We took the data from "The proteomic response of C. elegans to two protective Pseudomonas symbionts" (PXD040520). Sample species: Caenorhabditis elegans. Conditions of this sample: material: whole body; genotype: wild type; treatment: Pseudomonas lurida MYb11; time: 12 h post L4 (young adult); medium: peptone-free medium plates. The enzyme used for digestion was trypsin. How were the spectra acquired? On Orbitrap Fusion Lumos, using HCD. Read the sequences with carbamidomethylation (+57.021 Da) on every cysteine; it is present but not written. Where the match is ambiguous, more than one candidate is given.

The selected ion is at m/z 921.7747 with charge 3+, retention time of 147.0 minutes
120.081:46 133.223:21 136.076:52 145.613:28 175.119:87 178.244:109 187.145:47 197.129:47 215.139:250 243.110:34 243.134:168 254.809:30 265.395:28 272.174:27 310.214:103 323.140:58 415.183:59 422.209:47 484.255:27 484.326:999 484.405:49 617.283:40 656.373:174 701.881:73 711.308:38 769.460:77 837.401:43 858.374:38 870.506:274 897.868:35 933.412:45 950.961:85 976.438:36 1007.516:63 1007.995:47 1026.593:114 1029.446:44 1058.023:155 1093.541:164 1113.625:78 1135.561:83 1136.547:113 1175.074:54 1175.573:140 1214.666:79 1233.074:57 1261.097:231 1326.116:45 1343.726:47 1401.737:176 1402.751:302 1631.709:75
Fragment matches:
y1 +R	175.119
y4 +PVL	484.326
y6 +GD	656.373
y7 +I	769.460
y8 +T	870.506
y10 +GV	1026.593
y11 +S	1113.625
y12 +T	1214.666
y13 +E	1343.726
y15++ +YE[Cation:K]	837.401
y17++ +QV	950.961
y19++ +TI	1058.023
y20++ +A	1093.541
y21++ +Y	1175.074
y23++ +GD	1261.097
b2 +LE	243.134
b4 +GD	415.183
a2	215.139
internal-PV	197.129
internal-PVL	310.214
immonium Y	136.076
y21++ iso1	1175.573
Interpretation: LEGDYATIQVYEETSGVTIGDPVLR with a potassium ion in place of a proton (+37.956 Da) (unlocalised) [high, 90%]
Measured neutral mass: 2762.302 Da